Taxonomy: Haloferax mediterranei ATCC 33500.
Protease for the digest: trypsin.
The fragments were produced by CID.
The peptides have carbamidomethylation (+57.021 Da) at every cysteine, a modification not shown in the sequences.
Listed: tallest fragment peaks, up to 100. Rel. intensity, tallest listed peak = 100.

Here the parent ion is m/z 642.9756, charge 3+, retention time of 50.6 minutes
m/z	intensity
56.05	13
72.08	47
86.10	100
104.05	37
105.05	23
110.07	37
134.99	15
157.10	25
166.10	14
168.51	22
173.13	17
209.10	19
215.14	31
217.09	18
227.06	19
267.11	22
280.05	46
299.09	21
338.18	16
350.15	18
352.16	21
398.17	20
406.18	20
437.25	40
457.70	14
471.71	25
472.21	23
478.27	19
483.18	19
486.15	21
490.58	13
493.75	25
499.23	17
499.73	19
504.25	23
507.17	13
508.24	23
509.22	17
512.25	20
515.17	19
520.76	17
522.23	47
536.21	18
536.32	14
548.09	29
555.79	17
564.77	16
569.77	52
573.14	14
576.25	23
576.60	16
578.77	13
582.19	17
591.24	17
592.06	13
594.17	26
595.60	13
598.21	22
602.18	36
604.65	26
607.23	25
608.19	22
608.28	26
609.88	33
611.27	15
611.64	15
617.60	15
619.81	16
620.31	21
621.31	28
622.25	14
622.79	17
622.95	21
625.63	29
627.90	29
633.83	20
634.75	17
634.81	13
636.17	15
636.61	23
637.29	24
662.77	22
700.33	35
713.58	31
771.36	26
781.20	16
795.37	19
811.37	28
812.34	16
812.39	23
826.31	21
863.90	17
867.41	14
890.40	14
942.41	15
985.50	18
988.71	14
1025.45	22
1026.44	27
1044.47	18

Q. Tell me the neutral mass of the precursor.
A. 1925.905 Da [(m/z − 1.00728) × 3].

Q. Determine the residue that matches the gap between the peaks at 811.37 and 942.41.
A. gap=131.04; residue=methionine (M); residue mass=131.04

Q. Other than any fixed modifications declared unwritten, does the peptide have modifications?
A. None to report.

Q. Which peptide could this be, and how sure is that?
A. {"SLHVVCDMTLASEEHAK": "very high, 99%"}

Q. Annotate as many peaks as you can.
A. imm(L/I) (86.10), b10-H2O 2+ (569.77), b9 2+ (522.23), imm(V) (72.08), b4 (437.25), imm(M) (104.05), imm(H) (110.07), y6 (700.33), b7 (811.37), b9-H2O isotope (1026.44), y7 (771.36), b8 2+ (471.71), parent-NH3 3+ (637.29), b9-H2O (1025.45), y14 2+ (795.37), y9 (985.50), y15 2+ (863.90), a2 (173.13), b3 (338.18), b8 (942.41), y8-NH3 (867.41), b5 (536.32), b10 2+ (578.77)